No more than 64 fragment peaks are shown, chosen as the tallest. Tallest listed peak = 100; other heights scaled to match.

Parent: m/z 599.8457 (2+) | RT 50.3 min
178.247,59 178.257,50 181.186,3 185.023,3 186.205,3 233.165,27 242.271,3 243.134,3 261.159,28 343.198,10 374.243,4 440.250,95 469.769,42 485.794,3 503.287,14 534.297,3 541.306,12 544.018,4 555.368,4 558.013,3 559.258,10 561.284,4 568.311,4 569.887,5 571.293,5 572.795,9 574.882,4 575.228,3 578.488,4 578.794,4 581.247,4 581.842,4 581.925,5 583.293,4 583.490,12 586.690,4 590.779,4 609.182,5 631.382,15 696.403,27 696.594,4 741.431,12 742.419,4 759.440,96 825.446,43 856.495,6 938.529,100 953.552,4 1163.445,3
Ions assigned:
  343.198 y3 +PQV
  440.250 y4 +P
  568.311 y5 +Q
  696.403 y6 +K
  825.446 y7 +E
  938.529 y8 +I
  469.769 y8 2+
  261.159 b2 +FI
  374.243 b3 +I
  503.287 b4 +E
  631.382 b5 +K
  759.440 b6 +Q
  856.495 b7 +P
  953.552 b8 +P
  541.306 b9 2+ +Q
  741.431 b6-H2O
  742.419 b6-NH3
  233.165 a2
  243.134 internal-IE
Proposed peptide: FIIEKQPPQV, 99%
Molecular formula: C57H91N13O15 | Theoretical neutral mass: 1197.6758 Da | Precursor error: +0.9 ppm | Explained intensity: 70% | Backbone bonds with an ion: 8 of 9 | Residues the ladder does not order: F1-I2

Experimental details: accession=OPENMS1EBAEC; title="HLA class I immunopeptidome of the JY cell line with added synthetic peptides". The origin of the sample is Homo sapiens. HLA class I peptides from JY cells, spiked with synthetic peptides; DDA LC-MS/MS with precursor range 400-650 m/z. The sample: strain: JY cell line. These peptides were analyzed without prior protease digestion. These are CID spectra.